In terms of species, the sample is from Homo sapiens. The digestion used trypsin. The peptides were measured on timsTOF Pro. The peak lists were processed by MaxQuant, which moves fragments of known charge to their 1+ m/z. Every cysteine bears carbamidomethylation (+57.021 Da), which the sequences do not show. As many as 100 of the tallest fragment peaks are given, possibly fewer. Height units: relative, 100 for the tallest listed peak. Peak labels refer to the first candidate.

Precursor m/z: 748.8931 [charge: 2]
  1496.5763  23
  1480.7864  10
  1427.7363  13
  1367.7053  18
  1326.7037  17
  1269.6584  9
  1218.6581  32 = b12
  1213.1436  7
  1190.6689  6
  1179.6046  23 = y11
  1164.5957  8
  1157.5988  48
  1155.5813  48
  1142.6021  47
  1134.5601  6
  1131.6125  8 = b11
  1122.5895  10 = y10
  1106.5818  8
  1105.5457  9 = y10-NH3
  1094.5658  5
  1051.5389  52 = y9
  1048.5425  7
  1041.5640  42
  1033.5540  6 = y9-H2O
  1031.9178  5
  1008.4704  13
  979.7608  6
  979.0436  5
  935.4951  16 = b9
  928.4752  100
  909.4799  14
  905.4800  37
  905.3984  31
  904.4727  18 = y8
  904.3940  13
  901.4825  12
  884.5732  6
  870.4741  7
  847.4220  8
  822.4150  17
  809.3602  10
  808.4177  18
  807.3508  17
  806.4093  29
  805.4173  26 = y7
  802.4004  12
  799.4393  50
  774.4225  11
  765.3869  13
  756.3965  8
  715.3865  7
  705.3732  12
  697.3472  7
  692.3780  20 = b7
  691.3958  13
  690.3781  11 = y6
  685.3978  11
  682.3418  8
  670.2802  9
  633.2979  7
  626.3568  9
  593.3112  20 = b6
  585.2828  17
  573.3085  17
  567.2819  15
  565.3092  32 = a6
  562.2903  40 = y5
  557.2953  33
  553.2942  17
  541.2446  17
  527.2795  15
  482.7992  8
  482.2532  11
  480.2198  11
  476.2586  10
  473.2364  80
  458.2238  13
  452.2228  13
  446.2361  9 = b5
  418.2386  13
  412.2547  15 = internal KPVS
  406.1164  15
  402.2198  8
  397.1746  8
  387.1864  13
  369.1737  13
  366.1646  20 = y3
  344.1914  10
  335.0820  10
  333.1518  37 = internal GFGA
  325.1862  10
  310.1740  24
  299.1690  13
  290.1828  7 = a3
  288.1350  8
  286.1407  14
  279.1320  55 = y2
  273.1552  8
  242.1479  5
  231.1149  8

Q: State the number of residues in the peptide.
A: 14 residues in total.

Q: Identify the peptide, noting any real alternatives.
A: IGFGAFVDKPVSPY
Confidence in the match: 0.99

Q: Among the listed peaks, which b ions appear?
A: b5, b6, b7, b9, b11 and b12.

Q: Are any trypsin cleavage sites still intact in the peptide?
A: Zero missed sites.

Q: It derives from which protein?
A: Integrin beta-3 (ITGB3, P05106), residues 177 to 190.

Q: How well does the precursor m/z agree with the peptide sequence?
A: The computed m/z is 748.8928; the error is therefore +0.4 ppm.